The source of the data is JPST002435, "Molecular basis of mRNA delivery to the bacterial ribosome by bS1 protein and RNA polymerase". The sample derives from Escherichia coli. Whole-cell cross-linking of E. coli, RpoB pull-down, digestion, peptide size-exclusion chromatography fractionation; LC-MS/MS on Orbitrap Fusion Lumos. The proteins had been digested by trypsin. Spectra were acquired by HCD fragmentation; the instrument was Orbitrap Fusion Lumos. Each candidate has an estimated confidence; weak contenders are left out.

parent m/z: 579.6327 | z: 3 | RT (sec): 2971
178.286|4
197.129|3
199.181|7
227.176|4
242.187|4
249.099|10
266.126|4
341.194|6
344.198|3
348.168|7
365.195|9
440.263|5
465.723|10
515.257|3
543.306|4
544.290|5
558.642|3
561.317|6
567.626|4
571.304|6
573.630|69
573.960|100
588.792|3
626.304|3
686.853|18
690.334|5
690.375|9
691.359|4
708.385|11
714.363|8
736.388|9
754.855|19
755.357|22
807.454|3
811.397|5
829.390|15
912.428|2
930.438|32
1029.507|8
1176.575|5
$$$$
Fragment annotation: internal-VP = 197.129, b2-NH3 = 249.099, b2 = 266.126, y3 = 341.194, internal-PVF = 344.198, b3-NH3 = 348.168, b3 = 365.195, y4 = 440.263, y8^2+ = 465.723, y9^2+ = 515.257, b5-H2O = 543.306, b5-NH3 = 544.290, b5 = 561.317, y5 = 571.304, p-H2O^3+ = 573.630, p-NH3^3+ = 573.960, y10^2+ = 588.792, y12^2+ = 686.853, b12-NH3^2+ = 690.334, b6-H2O = 690.375, b6-NH3 = 691.359, b6 = 708.385, y6 = 714.363, y13^2+ = 736.388, b7 = 807.454, y7 = 829.390, y8-H2O = 912.428, y8 = 930.438, y9 = 1029.507, y10 = 1176.575
Leading candidate: QHVPVFVTDE[Methyl]MVGHK
Probability: 90%
Close rivals: nothing close
Modifications: methylation on E10
Mass error: +2.7 ppm
Intensity explained: 84%
Bonds covered: 10 of 14
Protein: Small ribosomal subunit protein uS19 (rpsS, P0A7U5)
Location: 56-70
Species: Escherichia coli
Measured neutral mass: 1735.876 Da
Residues the ladder does not order: Q1-H2, P4-V5, G13-K15